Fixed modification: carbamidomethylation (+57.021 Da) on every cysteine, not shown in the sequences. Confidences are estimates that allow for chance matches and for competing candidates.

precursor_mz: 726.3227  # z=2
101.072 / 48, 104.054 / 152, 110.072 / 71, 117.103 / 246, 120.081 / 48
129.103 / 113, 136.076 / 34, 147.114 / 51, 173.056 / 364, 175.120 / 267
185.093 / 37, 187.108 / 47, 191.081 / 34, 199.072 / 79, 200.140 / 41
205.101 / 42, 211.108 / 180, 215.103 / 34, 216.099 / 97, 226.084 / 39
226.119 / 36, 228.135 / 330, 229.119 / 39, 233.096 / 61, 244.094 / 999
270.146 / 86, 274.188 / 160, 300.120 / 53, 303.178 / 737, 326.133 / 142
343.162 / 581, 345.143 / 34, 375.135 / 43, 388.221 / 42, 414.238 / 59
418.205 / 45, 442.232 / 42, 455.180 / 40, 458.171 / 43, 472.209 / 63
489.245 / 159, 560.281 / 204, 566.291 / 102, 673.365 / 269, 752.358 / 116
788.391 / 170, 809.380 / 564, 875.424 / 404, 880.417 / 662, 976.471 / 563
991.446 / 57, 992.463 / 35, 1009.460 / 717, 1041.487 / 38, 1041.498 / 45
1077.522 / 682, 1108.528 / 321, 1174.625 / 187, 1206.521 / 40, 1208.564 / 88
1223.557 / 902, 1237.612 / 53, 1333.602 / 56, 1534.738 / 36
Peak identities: 175.12 -> y(1), 303.18 -> y(2), 418.21 -> y(3), 489.25 -> y(4), 560.28 -> y(5), 673.37 -> y(6), 788.39 -> y(7), 875.42 -> y(8), 976.47 -> y(9), 1077.52 -> y(10), 1208.56 -> y(11), 173.06 -> b(2), 244.09 -> b(3), 375.14 -> b(4), 226.08 -> b(3)-H2O, 458.17 -> b(5)-H2O, 216.10 -> a(3), 205.10 -> internal MT-CO, 229.12 -> internal DL, 233.10 -> internal MT, 101.07 -> imm Q, 104.05 -> imm M
Rank 1: DGAMTTSDLAADQR, near certain, 99%
Chemical formula: C56H94N18O25S; Error: -3.4 ppm; Intensity explained: 45%; Cleavages seen: 12 of 13; Organism: Streptomyces rimosus; Order not shown by the fragments: D1-G2

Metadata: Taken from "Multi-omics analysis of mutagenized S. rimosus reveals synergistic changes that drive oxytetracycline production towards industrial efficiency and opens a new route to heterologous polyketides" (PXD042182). Sample source (organism): Streptomyces rimosus subsp. rimosus. Experimental condition: material: cells. The protein sample was treated with trypsin for digestion. Instrument: Q Exactive HF. The peak lists were processed by MaxQuant, which moves fragments of known charge to their 1+ m/z.